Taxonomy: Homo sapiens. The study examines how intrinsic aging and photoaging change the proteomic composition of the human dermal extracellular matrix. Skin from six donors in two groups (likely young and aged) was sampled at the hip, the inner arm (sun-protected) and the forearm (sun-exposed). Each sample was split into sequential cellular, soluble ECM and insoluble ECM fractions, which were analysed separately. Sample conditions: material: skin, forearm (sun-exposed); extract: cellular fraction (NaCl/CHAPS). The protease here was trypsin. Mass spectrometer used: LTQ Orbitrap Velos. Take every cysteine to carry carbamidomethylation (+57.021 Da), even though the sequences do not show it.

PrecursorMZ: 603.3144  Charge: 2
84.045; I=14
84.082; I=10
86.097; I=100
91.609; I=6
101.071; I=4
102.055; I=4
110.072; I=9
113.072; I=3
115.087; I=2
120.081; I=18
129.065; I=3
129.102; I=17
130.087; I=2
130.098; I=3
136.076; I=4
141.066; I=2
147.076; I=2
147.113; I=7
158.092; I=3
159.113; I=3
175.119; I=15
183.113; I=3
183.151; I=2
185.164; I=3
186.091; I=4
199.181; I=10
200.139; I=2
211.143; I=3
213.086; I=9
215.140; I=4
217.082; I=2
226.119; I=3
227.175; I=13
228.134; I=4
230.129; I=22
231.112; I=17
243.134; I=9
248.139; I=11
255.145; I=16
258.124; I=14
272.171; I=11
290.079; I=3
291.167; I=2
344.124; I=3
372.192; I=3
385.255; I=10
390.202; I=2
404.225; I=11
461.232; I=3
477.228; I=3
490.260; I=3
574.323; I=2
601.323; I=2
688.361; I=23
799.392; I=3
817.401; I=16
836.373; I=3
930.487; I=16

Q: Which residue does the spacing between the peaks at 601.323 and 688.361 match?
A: The step is 87.038; serine (S) has residue mass 87.032 and matches it.

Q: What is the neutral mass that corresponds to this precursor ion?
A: Neutral mass = 2 × (m/z − 1.00728) = 1204.614 Da.

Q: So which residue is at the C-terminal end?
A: Residue: arginine (R).

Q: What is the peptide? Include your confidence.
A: QFLESSELPR
Certainty: 0.99
Close rivals: none

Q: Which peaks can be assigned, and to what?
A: 86.097 [immonium L/I], 688.361 [y6], 120.081 [immonium F], 930.487 [y8], 255.145 [y2-NH3], 817.401 [y7], 175.119 [y1], 84.045 [immonium E-H2O], 258.124 [b2-H2O], 272.171 [y2], 248.139 [a2], 385.255 [y3], 243.134 [internal-LE], 102.055 [immonium E], 215.140 [internal-LE-CO], 101.071 [a1], 799.392 [y7-H2O], 211.143 [internal-LP], 158.092 [y1-NH3], 372.192 [b3-NH3], 390.202 [internal-FLE], 601.323 [y5], 217.082 [internal-ES], 183.151 [internal-LP-CO]

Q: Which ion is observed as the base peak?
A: What appears at m/z 86.097 is immonium L/I, namely the immonium ion of leucine or isoleucine.

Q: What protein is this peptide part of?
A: Sorting nexin-2 (SNX2, O60749), residues 260 to 269.